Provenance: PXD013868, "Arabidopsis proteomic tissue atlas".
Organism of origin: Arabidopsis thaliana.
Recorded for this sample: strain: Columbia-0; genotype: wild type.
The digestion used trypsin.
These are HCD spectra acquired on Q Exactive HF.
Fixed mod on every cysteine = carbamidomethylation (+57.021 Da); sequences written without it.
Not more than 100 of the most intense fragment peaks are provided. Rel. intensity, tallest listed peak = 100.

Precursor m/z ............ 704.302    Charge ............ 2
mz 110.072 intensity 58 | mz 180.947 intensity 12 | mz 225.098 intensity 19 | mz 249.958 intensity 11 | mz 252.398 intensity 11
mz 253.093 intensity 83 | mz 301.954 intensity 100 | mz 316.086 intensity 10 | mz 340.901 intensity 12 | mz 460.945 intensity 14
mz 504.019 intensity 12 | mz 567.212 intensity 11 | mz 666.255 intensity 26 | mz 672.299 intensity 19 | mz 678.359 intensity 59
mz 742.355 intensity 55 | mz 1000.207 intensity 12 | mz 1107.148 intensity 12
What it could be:
1. HDSYYPPPEM[Oxidation]R: 60%
Interpreted peaks:
- 742.355: y6
- 253.093: b2
- 666.255: b5
- 678.359: y6-CH4SO
- 225.098: a2
- 110.072: Imm-H